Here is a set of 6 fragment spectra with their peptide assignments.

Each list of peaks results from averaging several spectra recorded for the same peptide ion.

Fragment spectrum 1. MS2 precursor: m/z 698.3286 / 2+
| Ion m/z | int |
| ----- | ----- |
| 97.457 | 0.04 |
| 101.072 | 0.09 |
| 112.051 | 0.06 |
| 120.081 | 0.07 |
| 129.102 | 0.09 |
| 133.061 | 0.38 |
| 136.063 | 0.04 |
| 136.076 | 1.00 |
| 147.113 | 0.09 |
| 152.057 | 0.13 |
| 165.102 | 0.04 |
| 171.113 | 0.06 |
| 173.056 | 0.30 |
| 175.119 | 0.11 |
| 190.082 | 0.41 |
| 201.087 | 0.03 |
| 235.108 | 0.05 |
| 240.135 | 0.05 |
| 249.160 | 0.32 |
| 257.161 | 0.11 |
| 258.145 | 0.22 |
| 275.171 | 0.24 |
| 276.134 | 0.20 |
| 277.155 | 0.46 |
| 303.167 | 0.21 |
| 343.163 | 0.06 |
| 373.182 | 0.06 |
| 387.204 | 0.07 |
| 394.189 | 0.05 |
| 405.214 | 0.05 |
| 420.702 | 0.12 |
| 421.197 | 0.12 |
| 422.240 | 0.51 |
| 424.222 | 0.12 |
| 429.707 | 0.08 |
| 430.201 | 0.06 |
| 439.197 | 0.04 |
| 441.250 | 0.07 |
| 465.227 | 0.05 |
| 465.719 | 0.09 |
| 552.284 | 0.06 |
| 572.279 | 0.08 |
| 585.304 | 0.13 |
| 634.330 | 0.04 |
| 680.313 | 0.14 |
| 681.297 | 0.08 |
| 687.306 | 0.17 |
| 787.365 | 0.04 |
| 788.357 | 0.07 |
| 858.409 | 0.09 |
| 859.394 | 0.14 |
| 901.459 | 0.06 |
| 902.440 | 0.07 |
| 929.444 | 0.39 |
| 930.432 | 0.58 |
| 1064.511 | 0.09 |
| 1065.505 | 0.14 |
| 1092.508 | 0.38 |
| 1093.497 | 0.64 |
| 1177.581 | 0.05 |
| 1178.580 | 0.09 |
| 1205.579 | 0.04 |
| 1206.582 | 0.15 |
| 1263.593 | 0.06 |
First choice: RTDAQN(deam)TAAYIGN (prob. 99%)
Peak labels: 136.076 -> immonium Y | 1093.497 -> b10 | 930.432 -> b9 | 277.155 -> YI internal | 190.082 -> y2 | 133.061 -> y1 | 249.160 -> YI-CO internal | 173.056 -> y2-NH3 | 303.167 -> y3 | 687.306 -> b6 | 1206.582 -> b11 | 859.394 -> b8 | 1065.505 -> a10 | 421.197 -> b8-H2O++ | 465.719 -> b9++ | 101.072 -> immonium Q | 1178.580 -> a11 | 572.279 -> b5 | 788.357 -> b7 | 902.440 -> a9 | 1263.593 -> b12 | 171.113 -> IG internal | 430.201 -> b8++ | 373.182 -> b3 | 235.108 -> AY internal | 405.214 -> AYIG internal

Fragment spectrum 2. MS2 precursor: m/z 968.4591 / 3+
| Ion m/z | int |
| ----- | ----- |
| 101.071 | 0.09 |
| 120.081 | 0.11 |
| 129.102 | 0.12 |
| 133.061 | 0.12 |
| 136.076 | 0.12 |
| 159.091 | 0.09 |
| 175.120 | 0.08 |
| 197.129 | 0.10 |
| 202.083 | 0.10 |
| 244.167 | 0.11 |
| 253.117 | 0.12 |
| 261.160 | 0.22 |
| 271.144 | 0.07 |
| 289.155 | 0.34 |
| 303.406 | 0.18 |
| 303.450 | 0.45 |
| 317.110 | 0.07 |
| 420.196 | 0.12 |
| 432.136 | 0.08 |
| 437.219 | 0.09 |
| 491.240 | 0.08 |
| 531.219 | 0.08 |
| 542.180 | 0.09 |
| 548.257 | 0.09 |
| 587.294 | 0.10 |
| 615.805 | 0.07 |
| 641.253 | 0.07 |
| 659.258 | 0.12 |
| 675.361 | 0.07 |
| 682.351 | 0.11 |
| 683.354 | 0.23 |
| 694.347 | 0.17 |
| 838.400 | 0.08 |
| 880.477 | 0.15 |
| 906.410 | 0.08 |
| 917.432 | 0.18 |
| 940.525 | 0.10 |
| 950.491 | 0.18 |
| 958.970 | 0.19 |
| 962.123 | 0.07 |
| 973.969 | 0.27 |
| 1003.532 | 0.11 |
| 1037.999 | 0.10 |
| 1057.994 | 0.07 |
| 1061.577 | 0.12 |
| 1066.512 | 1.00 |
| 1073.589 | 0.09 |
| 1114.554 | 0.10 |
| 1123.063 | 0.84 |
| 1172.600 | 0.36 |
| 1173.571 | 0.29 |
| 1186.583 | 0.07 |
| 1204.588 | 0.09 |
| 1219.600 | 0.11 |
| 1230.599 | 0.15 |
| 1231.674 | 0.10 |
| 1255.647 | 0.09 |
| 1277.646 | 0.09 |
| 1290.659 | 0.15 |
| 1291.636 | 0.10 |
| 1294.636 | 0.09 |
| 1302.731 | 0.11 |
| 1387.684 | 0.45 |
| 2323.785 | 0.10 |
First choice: SNDDQVLGQLSAGYMLTDDWRVYTR (prob. 99%)
Peak labels: 1066.512 -> y18++ | 1123.063 -> y19++ | 1172.600 -> y20++ | 973.969 -> y16++ | 917.432 -> y15++ | 880.477 -> y6 | 136.076 -> immonium Y | 659.258 -> b6 | 1114.554 -> y19-NH3++ | 1037.999 -> y17++ | 202.083 -> b2 | 101.071 -> immonium Q | 159.091 -> immonium W | 542.180 -> b5-H2O | 175.120 -> y1 | 838.400 -> y13++ | 432.136 -> b4 | 641.253 -> b6-H2O | 1057.994 -> y18-NH3++ | 317.110 -> b3

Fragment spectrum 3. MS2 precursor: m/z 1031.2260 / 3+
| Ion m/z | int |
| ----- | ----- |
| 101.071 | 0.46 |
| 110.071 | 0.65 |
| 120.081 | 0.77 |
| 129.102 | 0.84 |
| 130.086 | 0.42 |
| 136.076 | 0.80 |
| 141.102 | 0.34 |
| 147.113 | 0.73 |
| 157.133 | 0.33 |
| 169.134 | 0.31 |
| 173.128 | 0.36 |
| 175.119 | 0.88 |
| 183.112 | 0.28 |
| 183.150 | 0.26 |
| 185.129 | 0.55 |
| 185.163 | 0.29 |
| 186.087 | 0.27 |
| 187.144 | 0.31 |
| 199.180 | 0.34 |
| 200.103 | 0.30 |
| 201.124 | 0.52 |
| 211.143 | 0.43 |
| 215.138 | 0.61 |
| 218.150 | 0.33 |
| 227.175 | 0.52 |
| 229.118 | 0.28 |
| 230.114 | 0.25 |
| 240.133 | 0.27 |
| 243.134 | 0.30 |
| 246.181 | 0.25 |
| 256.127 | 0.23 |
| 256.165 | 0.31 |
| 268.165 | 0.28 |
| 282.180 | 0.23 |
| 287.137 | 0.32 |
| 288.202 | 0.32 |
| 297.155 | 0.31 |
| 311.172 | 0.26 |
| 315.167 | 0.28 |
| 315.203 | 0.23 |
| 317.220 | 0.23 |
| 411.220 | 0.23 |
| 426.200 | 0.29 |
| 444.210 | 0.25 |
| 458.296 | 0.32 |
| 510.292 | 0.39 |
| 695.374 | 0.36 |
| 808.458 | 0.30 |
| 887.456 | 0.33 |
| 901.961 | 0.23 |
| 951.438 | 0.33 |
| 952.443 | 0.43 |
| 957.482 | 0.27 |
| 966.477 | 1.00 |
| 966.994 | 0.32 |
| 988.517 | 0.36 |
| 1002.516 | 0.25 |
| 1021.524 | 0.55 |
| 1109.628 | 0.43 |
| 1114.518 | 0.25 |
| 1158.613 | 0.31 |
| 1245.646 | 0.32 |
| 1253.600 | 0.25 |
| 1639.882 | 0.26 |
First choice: SLEGGVPVVVDGQIIGAVGVSGLTGAQDAQVAK (prob. 90%)
Peak labels: 129.102 -> y1-H2O | 147.113 -> y1 | 201.124 -> b2 | 101.071 -> immonium Q | 130.086 -> y1-NH3 | 510.292 -> PVVVD internal | 988.517 -> y10 | 173.128 -> a2 | 887.456 -> y9 | 218.150 -> y2 | 1245.646 -> y13 | 256.165 -> VGV internal | 1158.613 -> y12 | 426.200 -> b5-H2O | 183.112 -> b2-H2O | 311.172 -> GGVP internal | 230.114 -> TGA internal | 444.210 -> b5 | 317.220 -> y3

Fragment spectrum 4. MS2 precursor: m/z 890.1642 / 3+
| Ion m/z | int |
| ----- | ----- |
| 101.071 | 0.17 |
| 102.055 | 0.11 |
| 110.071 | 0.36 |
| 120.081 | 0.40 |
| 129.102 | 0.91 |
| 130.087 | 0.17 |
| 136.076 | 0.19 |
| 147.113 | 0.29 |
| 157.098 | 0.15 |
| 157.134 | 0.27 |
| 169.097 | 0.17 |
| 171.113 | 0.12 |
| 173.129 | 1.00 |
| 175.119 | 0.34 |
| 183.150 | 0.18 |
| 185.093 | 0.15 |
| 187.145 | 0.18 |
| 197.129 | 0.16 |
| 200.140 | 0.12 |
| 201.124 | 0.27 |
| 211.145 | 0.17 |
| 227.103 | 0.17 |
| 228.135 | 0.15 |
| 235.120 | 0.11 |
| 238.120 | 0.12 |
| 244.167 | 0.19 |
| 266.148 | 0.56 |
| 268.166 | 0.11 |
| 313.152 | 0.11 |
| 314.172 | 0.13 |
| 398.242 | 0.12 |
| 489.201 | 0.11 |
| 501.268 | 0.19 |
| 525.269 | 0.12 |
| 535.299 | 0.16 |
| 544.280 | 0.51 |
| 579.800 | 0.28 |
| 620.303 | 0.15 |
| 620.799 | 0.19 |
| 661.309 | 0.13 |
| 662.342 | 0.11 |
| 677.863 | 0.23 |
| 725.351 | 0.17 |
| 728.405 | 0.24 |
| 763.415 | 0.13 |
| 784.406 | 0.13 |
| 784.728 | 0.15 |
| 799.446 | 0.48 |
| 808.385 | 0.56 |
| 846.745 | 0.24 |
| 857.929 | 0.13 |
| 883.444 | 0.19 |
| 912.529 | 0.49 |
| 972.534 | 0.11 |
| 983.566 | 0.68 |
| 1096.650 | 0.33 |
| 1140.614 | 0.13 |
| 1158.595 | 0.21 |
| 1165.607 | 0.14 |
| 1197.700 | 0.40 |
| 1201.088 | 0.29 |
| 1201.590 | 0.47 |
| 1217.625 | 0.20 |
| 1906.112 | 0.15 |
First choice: SLPSAGLHPALQDALTLALAARPQEK (prob. 90%)
Peak labels: 173.129 -> a2 | 129.102 -> y1-H2O | 983.566 -> y9 | 912.529 -> y8 | 799.446 -> y7 | 1197.700 -> y11 | 110.071 -> immonium H | 1096.650 -> y10 | 147.113 -> y1 | 201.124 -> b2 | 728.405 -> y6 | 501.268 -> y4 | 101.071 -> immonium Q | 130.087 -> y1-NH3 | 763.415 -> b8 | 525.269 -> PALQD internal | 102.055 -> immonium E | 313.152 -> PSAG internal

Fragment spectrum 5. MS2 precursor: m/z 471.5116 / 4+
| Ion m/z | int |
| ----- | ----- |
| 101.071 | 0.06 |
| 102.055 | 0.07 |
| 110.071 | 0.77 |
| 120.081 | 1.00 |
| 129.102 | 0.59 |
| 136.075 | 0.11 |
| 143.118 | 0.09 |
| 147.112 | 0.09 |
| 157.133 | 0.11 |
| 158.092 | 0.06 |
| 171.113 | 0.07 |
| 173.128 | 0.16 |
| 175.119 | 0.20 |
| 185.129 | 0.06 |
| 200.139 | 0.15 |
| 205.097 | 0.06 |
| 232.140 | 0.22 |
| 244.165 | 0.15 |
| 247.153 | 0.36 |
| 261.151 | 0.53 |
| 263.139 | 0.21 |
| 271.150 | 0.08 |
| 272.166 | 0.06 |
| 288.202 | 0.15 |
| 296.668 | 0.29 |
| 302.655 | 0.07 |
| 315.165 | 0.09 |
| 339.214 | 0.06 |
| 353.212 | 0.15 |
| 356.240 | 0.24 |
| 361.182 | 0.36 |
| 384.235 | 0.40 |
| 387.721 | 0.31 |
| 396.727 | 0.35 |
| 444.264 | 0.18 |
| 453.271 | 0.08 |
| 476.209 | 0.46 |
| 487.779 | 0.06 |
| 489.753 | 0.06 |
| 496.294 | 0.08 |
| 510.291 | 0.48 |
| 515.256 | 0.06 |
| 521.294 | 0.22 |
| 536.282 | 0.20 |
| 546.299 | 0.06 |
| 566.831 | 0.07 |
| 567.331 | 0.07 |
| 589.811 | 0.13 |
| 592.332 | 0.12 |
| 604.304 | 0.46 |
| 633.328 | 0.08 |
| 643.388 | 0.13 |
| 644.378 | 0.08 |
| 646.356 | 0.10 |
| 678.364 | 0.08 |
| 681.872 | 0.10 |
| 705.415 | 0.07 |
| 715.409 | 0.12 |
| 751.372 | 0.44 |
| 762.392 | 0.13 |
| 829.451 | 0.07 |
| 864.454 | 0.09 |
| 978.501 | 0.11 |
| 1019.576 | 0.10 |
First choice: RNLHALSLNIFKDEGR (prob. 99%)
Peak labels: 120.081 -> immonium F | 110.071 -> immonium H | 261.151 -> b4++ | 510.291 -> b9++ | 476.209 -> y4 | 604.304 -> y5 | 751.372 -> y6 | 384.235 -> b3 | 361.182 -> y3 | 396.727 -> b7++ | 387.721 -> b7-H2O++ | 296.668 -> b5++ | 356.240 -> a3 | 521.294 -> b4 | 232.140 -> y2 | 175.119 -> y1 | 444.264 -> b8-H2O++ | 353.212 -> b6++ | 589.811 -> y10++ | 592.332 -> b5 | 157.133 -> AL-CO internal | 978.501 -> y8 | 646.356 -> y11++ | 681.872 -> y12++ | 1019.576 -> b9 | 315.165 -> SLN internal | 864.454 -> y7 | 271.150 -> b2 | 453.271 -> b8++ | 567.331 -> b10++ 13C | 705.415 -> b6 | 102.055 -> immonium E | 302.655 -> y5++ | 566.831 -> b10++ | 185.129 -> AL internal | 546.299 -> y9++ | 158.092 -> y1-NH3 | 489.753 -> y8++

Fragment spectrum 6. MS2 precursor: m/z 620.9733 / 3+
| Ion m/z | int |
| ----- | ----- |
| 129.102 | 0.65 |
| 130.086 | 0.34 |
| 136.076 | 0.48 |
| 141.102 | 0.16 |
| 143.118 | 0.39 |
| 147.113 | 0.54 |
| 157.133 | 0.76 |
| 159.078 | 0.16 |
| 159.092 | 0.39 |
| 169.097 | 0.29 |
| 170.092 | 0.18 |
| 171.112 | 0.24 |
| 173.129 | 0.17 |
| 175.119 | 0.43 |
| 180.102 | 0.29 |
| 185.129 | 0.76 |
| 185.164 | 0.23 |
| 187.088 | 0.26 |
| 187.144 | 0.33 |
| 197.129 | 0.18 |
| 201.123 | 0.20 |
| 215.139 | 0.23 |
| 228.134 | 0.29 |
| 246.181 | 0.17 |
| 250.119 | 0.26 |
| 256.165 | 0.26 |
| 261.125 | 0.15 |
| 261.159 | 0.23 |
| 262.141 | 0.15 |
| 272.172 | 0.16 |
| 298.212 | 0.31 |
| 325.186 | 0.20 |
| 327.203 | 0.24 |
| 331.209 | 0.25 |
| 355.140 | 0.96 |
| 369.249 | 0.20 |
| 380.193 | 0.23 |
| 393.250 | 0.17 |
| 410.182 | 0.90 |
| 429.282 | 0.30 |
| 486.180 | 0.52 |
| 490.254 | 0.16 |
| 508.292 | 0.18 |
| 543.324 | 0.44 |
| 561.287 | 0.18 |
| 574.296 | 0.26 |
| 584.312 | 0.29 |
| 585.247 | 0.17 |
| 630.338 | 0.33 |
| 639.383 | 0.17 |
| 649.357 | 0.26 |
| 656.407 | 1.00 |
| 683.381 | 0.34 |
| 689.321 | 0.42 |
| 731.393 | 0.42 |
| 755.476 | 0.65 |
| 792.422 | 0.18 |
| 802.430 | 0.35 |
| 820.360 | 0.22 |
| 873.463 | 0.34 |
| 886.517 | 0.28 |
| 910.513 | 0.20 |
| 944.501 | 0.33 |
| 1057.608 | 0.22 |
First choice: RGAGEIVLNMMN(deam)QDGVR (prob. 90%)
Peak labels: 175.119 -> y1 | 689.321 -> y6 | 683.381 -> b7 | 584.312 -> b6 | 574.296 -> y5 | 331.209 -> y3 | 820.360 -> y7 | 910.513 -> b9

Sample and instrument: The sample was prepared from Escherichia coli. Ions fragmented via HCD.